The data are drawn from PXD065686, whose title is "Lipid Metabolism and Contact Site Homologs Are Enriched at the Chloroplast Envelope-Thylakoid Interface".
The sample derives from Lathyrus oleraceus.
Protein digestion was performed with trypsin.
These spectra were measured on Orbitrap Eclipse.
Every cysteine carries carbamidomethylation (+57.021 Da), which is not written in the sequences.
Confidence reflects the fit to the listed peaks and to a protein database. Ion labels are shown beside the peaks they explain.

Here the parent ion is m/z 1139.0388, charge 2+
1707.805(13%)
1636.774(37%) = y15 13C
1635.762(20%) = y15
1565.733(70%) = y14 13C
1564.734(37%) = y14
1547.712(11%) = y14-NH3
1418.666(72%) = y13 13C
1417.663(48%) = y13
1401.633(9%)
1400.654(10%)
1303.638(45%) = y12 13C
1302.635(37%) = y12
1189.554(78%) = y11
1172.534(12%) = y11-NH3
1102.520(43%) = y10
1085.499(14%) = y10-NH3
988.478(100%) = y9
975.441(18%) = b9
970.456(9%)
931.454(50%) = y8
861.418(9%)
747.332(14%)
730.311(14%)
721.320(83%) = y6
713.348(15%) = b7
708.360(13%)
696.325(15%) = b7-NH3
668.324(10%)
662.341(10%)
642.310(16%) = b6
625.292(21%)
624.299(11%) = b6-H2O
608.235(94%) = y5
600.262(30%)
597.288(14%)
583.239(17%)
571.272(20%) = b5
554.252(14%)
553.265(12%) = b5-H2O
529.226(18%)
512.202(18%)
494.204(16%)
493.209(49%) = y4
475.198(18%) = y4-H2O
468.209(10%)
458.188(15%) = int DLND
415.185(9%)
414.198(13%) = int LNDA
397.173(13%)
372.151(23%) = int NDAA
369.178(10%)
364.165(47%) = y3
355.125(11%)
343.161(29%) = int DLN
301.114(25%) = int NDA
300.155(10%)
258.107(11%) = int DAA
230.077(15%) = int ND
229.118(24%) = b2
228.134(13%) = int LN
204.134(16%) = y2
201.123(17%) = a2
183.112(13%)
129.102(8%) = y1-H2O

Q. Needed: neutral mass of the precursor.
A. 2276.063 Da, the result of (m/z minus 1.00728) times 2.

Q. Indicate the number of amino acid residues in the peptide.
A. It has 21 residues.

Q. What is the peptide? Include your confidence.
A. LDLNDAAFDLSNGPILDECGK (high, 99%)